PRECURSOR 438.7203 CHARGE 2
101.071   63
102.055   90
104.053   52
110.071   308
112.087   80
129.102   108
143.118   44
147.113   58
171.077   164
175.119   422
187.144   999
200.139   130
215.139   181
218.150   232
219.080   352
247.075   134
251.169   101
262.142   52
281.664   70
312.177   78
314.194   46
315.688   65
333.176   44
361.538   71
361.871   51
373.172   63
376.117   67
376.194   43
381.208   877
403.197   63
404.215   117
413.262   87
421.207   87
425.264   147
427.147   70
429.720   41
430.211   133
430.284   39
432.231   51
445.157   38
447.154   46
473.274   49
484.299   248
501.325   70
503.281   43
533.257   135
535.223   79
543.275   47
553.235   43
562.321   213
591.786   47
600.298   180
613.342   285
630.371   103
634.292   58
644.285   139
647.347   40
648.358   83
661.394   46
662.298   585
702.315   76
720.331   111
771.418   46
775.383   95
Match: TLEEADAK (prob. 99%)
Modifications: none | Elemental formula: C36H61N9O16 | Mass error: +2.8 ppm | Bonds covered: 7 of 7 | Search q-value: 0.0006 | Organism: Akkermansia muciniphila | Order taken from the database: none
What each peak is: {"102.055": "immonium E", "129.102": "y1-H2O", "147.113": "y1", "187.144": "a2", "200.139": "y2-H2O", "215.139": "b2", "218.150": "y2", "333.176": "y3", "404.215": "y4", "445.157": "internal EEAD", "533.257": "y5", "644.285": "y6-H2O", "662.298": "y6", "775.383": "y7"}

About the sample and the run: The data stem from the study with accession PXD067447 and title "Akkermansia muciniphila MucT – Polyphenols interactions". Sample from Akkermansia muciniphila ATCC BAA-835. Recorded for this sample: strain: MucT (ATCC BAA-835); material: cells; medium: basal medium; treatment: vehicle control; time: 21 h. The proteins were cleaved with trypsin. Instrument used: Orbitrap Exploris 480. Fragmentation used: HCD.